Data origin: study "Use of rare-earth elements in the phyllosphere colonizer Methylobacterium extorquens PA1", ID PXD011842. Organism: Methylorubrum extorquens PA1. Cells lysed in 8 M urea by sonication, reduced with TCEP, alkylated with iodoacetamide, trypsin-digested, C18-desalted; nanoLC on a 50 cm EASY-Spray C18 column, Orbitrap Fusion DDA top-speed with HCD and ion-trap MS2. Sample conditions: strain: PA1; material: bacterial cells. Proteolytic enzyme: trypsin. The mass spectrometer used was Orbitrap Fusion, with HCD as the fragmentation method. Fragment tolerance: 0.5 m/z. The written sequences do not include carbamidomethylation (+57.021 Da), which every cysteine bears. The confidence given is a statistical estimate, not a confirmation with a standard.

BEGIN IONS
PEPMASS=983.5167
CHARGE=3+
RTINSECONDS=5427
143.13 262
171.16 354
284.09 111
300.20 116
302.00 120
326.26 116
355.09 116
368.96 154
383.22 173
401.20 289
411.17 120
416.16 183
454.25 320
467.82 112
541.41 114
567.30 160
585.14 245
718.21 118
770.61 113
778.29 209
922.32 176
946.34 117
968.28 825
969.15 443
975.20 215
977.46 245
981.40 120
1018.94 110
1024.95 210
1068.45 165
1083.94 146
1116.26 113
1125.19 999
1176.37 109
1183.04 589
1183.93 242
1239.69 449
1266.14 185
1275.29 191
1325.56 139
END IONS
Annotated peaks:
y4	416.16
y13	1325.56
y16^2+ +GGD	778.29
y20^2+	968.28
y22^2+ +SL	1068.45
y24^2+ +GG	1125.19
y25^2+ +D	1183.04
b2 +AV	171.16
b3 +E	300.20
b4 +T	401.20
b6 +AL	585.14
b21^2+	981.40
y24-H2O^2+	1116.26
b4-H2O	383.22
b5-H2O	454.25
b6-H2O	567.30
a2	143.13
y21^2+ or b22^2+	1024.95
parent-H2O^3+	977.46
Peptide matches:
1. AVETALDGGSLPLVAGGDHSLSLGSIDGALR, 0.90
Formula: C126H210N36O45
Mass error: +1.1 ppm
Explained intensity: 62%
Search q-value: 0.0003
Neutral mass: 2947.528 Da